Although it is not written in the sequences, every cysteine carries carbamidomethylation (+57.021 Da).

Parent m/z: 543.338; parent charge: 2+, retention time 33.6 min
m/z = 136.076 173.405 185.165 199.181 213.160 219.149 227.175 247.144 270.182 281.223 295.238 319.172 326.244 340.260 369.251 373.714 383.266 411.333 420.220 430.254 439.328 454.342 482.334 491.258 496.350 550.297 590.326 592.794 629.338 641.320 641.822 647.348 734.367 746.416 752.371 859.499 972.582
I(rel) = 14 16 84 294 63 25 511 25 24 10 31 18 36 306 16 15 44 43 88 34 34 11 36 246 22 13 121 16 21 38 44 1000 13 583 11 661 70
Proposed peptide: ILLVGVATSGR
How sure: 99%
Elemental formula: C48H88N14O14; Monoisotopic mass: 1084.6604 Da; Intensity explained: 93%; Cleavages seen: 8 of 10; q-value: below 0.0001; From protein: GTPase HflX (hflX, A0A0D8FWB6); Organism: Ferrimicrobium acidiphilum; Measured neutral mass: 1084.661 Da; Order not fixed by the main ion series: S9-R11
Fragment annotation:
- y3, 319.17
- y4, 420.22
- y5, 491.26
- y6, 590.33
- y7, 647.35
- y8, 746.42
- y8++, 373.71
- y9, 859.50
- y9++, 430.25
- y10, 972.58
- b2, 227.18
- b3, 340.26
- b4, 439.33
- b5, 496.35
- y7-H2O, 629.34
- a2, 199.18
- a4, 411.33
- int LV-CO, 185.17
- int LV, 213.16
- int LVG, 270.18
- int LLV, 326.24
- int LVGV, 369.25
- int LLVG, 383.27

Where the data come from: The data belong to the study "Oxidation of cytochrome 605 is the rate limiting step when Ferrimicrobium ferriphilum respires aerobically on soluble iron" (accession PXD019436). Source species: Ferrimicrobium acidiphilum DSM 19497. Sample details: strain: DSM 19497; material: cells. Proteolysis: trypsin. The instrument was Orbitrap Fusion, and the fragmentation method was HCD.